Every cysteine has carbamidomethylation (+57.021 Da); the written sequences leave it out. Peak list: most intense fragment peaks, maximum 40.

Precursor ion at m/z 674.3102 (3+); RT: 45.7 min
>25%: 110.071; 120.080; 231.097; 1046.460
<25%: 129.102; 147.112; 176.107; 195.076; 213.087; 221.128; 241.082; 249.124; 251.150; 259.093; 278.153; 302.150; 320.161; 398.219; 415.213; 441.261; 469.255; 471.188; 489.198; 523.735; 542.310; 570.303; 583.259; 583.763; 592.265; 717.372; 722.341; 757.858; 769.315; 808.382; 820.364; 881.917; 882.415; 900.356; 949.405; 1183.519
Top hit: EEFTAFLHPEEFEHMK (near certain)
Chemical formula: C93H129N21O28S; Mass error: +2.5 ppm; Share of listed intensity explained: 87%; Cleavages seen: 11 of 15; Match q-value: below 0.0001; Taxon: Homo sapiens; Order taken from the database: F6-L7, E11-E13
Annotation: H immonium (110.071), F immonium (120.080), y(1)-H2O (129.102), y(1) (147.112), internal FT-CO (221.128), a(2) (231.097), b(2)-H2O (241.082), internal FT (249.124), internal LH (251.150), b(2) (259.093), y(2) (278.153), internal FTA-H2O (302.150), internal FTA (320.161), internal FLH (398.219), y(3) (415.213), internal AFLH (469.255), b(4)-H2O (489.198), y(8)^2 (523.735), y(9)-H2O^2 (583.259), y(9)-H2O^2 isotope (583.763), y(9)^2 (592.265), y(11)^2 (722.341), y(12)^2 (757.858), internal PEEFEH (769.315), y(13)^2 (808.382), y(6) (820.364), y(14)^2 (881.917), y(14)^2 isotope (882.415), y(7) (949.405), y(8) (1046.460), y(9) (1183.519)

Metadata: The biological material was derived from Homo sapiens. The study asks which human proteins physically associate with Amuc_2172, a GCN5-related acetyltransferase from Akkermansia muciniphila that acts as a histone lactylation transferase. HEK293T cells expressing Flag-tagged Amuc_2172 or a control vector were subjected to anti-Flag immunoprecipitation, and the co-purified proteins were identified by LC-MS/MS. Conditions of this sample: strain: HEK293T; material: cells; genotype: control vector; treatment: control (empty vector); extract: anti-Flag immunoprecipitation. Enzymatic digestion was performed using trypsin. For these measurements the instrument was Orbitrap Fusion Lumos and fragmentation was done by HCD.